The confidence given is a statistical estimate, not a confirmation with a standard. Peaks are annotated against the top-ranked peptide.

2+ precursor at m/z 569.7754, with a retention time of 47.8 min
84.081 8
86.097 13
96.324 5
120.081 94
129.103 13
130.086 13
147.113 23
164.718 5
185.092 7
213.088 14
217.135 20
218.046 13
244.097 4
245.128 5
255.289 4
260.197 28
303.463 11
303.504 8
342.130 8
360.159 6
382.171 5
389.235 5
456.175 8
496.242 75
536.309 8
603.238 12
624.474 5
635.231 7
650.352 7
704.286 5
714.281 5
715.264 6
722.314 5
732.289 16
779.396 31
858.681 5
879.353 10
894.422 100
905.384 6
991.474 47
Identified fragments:
* 84.081 = imm(K-NH3)
* 86.097 = imm(L/I)
* 120.081 = imm(F)
* 129.103 = y1-H2O
* 130.086 = y1-NH3
* 147.113 = y1
* 185.092 = PD-CO internal
* 213.088 = PD internal
* 217.135 = a2
* 245.128 = b2
* 260.197 = y2
* 342.130 = PDE internal
* 360.159 = b3
* 456.175 = PDEN internal
* 496.242 = y8²⁺
* 536.309 = y4
* 603.238 = b5
* 650.352 = y5
* 732.289 = PDENFE internal
* 779.396 = y6
* 879.353 = b7
* 894.422 = y7
* 991.474 = y8
Sequence: FPDENFELK, probability 99%
PTMs: none | Molecular formula: C53H75N11O17 | Calculated monoisotopic mass: 1137.5342 Da | Intensity explained: 85% | Bonds covered: 7 of 8 | Observed mass: 1137.536 Da | Residues whose order the peaks leave open: F6-E7

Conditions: In terms of species, the sample is from Drosophila melanogaster. Conditions of this sample: material: cultured cells; medium: Schneider's Drosophila medium; time: 48 h. Proteins were digested with trypsin. Fragmentation by HCD; spectra measured on Q Exactive HF.